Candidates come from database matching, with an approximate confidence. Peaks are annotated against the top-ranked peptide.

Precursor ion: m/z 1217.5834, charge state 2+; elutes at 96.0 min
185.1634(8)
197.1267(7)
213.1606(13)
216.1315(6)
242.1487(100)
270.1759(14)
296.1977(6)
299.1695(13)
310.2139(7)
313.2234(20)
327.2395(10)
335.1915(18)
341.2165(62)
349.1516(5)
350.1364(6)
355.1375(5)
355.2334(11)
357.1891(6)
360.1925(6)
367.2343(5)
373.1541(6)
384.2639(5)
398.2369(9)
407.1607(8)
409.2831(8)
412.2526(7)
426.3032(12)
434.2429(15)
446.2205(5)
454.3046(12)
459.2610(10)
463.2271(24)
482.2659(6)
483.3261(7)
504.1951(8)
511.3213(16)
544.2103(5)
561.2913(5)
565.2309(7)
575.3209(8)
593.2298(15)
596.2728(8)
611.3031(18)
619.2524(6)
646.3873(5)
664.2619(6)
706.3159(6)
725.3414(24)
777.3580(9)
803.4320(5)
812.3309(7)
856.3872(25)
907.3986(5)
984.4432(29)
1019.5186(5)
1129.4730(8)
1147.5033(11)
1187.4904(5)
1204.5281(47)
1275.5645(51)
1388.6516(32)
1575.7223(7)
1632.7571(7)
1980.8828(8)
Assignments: 335.1915 = y3 +TSK | 611.3031 = y5 +FE | 725.3414 = y6 +N | 856.3872 = y7 +M | 984.4432 = y8 +Q | 1147.5033 = y9 +Y | 1204.5281 = y10 +G | 1275.5645 = y11 +A | 1388.6516 = y12 +L | 1980.8828 = y17 | 242.1487 = b3 +GAL | 341.2165 = b4 +V | 454.3046 = b5 +L | 511.3213 = b6 +G | 803.4320 = b8 +YE | 216.1315 = y2-H2O | 446.2205 = y4-H2O | 1187.4904 = y10-NH3 | 313.2234 = a4 | 426.3032 = a5 | 483.3261 = a6 | 185.1634 = int LV-CO | 213.1606 = int LV | 349.1516 = int GYQ | 350.1364 = int GYE | 357.1891 = int GWL
Call: GALVLGYEGWLAGYQMNFETSK
Certainty: 0.99
Molecular formula: C112H164N26O33S
Calculated monoisotopic mass: 2433.1675 Da
Mass error: -6.3 ppm
Explained intensity: 64%
Cleavages seen: 14 of 21
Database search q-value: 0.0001
From protein: Non-selective voltage-gated ion channel VDAC1 (Vdac1, Q9Z2L0)
Organism: Rattus norvegicus
Residues whose order the peaks leave open: G1-L3, Y7-E8, G9-W10, F18-E19, T20-K22

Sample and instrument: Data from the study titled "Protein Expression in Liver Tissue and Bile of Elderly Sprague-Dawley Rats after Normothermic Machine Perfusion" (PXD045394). Species of origin: Rattus norvegicus. Conditions of this sample: strain: Sprague-Dawley; material: liver tissue. The digestion used trypsin. Recorded on impact II.